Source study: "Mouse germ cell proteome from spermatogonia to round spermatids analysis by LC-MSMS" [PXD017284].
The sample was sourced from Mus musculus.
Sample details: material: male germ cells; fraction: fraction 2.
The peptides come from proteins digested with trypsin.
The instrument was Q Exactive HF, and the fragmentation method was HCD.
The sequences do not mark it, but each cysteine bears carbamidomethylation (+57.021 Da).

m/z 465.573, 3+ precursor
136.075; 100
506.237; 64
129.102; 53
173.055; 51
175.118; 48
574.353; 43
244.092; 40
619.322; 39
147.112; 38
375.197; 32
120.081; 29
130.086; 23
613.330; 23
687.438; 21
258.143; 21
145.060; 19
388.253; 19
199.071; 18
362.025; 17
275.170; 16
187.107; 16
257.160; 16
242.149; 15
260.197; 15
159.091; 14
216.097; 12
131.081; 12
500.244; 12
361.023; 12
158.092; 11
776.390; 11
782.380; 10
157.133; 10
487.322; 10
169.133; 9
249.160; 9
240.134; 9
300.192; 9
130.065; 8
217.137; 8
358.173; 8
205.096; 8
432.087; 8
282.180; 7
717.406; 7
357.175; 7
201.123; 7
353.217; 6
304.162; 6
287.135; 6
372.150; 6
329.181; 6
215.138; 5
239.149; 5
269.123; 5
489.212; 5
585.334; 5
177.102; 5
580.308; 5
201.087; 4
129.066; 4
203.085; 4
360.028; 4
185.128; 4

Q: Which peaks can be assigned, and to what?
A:
120.08 b2-H2O²⁺
129.07 int. GA
136.08 Y immonium
145.06 int. DG-CO
157.13 int. AL-CO
158.09 y1-NH3
173.06 int. DG
175.12 y1
185.13 int. AL
201.09 int. AE
203.09 int. MA
216.10 int. QD-CO
239.15 b2-H2O
240.13 b2-NH3
242.15 int. GAL
244.09 int. QD
257.16 b2
287.14 y2-NH3
304.16 y2
357.18 int. DGAL
358.17 y3-NH3
372.15 int. QDGA
375.20 y3
489.21 y4-NH3
500.24 b5
506.24 y4
585.33 a6
613.33 b6
619.32 y5
776.39 b7
782.38 y6

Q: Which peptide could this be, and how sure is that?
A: KQDGALYLMAER
P(correct): 0.99

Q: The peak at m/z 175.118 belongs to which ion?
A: The m/z 175.118 peak is y1, meaning the last residue (R), charge 1+.

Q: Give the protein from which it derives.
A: General transcription factor IIH subunit 1 (Gtf2h1, Q9DBA9), residues 19 to 30.

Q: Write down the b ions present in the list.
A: b2, b5, b6 and b7.